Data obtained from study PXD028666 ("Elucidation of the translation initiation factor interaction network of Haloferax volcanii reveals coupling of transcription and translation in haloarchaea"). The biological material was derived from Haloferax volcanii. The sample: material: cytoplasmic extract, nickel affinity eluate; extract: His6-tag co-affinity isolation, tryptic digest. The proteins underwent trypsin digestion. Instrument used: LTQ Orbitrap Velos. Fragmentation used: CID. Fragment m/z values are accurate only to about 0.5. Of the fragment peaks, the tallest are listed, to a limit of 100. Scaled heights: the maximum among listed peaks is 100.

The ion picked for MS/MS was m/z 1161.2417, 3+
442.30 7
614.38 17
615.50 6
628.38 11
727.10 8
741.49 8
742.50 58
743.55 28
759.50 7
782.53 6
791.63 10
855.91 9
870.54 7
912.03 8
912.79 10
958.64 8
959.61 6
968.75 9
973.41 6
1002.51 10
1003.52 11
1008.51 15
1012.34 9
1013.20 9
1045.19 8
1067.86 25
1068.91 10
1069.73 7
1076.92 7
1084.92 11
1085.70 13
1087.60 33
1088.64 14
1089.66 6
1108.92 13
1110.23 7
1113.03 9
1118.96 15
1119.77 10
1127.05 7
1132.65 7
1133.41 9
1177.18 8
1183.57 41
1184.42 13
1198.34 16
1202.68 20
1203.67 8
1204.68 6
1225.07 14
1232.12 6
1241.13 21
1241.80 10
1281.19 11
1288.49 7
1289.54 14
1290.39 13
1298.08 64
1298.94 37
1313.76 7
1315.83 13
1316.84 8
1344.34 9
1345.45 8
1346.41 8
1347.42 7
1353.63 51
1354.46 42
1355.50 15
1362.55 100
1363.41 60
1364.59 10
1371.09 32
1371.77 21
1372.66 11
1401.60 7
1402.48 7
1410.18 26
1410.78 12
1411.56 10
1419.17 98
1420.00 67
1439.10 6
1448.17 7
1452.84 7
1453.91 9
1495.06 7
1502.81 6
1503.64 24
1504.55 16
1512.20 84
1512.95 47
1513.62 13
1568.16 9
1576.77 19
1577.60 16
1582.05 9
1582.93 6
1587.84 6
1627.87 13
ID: SAATEWLENDTIQSLLKEHLDETDYRIYK [99%]
Chemical formula: C154H237N39O53
Backbone bonds with an ion: 17 of 28
Protein: Lrp/AsnC family transcriptional regulator (JK351_17830, A0A8T5C575)
Taxon: Haloferax volcanii
Precursor neutral mass: 3480.703 Da
Order taken from the database: S1-A2, A3-T4, T11-Q13, S14-L15, L16-K17, T23-D24, Y25-K29
Fragment matches: 1362.55 (y22 2+), 1419.17 (y23 2+), 1512.20 (y24 2+), 1298.08 (y21 2+), 742.50 (y5), 1183.57 (y19 2+), 1087.60 (y8), 1371.09 (b24 2+), 743.55 (y5 iso1), 1241.13 (y20 2+), 1202.68 (y9), 1576.77 (y25 2+), 1198.34 (b21 2+), 1008.51 (y24 3+), 1088.64 (y8 iso1), 1108.92 (y27 3+), 1315.83 (y10), 628.38 (b6-H2O), 1002.51 (b9), 791.63 (y12 2+), 968.75 (y15 2+ or b25 3+), 1012.34 (y16 2+), 1582.05 (y12), 958.64 (y7), 1203.67 (y9 iso1), 1316.84 (y10 iso1), 727.10 (y11 2+), 912.03 (y14 2+), 741.49 (b7-H2O), 1452.84 (y11), 442.30 (b5-H2O), 870.54 (b8-H2O), 759.50 (b7), 959.61 (y7 iso1), 1502.81 (y24-H2O 2+), 1582.93 (y12 iso1)